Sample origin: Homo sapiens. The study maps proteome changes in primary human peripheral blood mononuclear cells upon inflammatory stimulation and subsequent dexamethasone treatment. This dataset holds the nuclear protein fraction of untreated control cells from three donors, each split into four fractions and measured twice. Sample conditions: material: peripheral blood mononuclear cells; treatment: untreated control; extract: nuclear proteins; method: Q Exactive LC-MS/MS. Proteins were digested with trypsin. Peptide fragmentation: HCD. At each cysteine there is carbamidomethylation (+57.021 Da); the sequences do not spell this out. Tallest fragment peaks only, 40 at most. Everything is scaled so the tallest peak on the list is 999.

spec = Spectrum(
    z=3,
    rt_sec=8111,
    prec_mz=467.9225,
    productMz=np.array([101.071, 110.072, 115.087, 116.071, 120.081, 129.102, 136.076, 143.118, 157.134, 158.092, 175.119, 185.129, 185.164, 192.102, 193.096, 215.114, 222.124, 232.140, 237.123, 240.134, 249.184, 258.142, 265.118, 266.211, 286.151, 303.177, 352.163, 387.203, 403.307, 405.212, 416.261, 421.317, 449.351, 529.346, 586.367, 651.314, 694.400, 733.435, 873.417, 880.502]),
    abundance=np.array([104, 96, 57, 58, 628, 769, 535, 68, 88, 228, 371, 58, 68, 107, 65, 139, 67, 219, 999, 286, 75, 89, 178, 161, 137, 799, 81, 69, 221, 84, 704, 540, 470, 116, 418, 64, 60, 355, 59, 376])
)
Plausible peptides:
#1 TYEKFFGLLAGR (prob. 0.99)
Modified residues: none; Formula: C67H100N16O17; Monoisotopic mass: 1400.7452 Da; Protein's organism: Homo sapiens; Residues whose order the peaks leave open: T1-Y2, E3-K4
Fragment ions: 175.12 y1 +R; 232.14 y2 +G; 303.18 y3 +A; 416.26 y4 +L; 529.35 y5 +L; 586.37 y6 +G; 733.44 y7 +F; 880.50 y8 +F; 265.12 b2 +TY; 873.42 b7; 158.09 y1-NH3; 215.11 y2-NH3; 286.15 y3-NH3; 651.31 b5-H2O; 237.12 a2; 157.13 int(LA-CO); 185.13 int(LA); 240.13 int(EK-H2O); 258.14 int(EK); 352.16 int(FFG); 387.20 int(EKF-H2O); 405.21 int(EKF); 120.08 immonium F; 136.08 immonium Y